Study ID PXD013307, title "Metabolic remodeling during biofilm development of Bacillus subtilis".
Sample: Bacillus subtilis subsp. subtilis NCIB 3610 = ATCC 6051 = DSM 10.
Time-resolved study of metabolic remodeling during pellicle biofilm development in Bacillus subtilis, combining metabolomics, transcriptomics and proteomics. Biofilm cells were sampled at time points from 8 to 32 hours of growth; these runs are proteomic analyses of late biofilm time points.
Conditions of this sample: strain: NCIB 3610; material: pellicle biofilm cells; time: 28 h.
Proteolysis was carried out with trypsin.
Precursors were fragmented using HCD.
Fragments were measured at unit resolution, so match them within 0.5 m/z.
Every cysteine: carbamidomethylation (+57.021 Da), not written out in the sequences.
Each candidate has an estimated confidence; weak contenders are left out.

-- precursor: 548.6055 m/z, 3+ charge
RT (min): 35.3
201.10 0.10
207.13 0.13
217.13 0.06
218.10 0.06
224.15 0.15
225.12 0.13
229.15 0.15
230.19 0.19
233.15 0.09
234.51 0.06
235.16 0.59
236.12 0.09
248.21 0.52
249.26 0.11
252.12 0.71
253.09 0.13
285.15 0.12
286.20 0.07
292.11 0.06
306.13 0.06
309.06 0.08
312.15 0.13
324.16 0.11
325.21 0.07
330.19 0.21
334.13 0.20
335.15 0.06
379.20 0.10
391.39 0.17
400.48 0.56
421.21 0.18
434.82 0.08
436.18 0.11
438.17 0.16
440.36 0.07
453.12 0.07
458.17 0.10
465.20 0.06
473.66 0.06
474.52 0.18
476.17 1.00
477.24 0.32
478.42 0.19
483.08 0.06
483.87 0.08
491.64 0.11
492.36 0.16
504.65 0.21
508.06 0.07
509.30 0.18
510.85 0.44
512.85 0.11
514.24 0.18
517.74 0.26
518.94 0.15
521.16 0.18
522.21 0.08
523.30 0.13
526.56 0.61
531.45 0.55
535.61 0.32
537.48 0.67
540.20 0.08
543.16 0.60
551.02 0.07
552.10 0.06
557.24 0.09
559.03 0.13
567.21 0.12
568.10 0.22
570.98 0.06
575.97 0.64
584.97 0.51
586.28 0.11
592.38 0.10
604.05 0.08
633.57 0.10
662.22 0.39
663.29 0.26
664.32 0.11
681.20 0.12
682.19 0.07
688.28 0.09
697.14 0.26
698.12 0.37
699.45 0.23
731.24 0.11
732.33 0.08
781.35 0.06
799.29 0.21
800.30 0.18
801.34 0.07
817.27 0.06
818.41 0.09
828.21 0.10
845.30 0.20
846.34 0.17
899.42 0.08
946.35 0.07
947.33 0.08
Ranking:
1) NHGEFLFHSVPMTK, 0.99
Modifications: none | Molecular formula: C75H110N20O20S | Theoretical neutral mass: 1642.7926 Da | Intensity explained: 35% | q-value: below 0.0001 | Observed mass: 1642.795 Da
Assignments: y2+ (248.21) | b2+ (252.12) | b3+ (309.06) | y3+ (379.20) | y7++ (400.48) | b4+ (438.17) | y4-H2O+ (458.17) | y8++ (473.66) | y4+ (476.17) | y4+ 13C (477.24) | b8++ (491.64) | y13+++ (510.85) | b9++ (535.61) | b5-NH3+ (568.10) | b10++ or b5+ (584.97) | y10++ (604.05) | y6+ (662.22) | b6-NH3+ (681.20) | b6+ (698.12) | y7+ (799.29) | b7+ (845.30) | y8+ (946.35)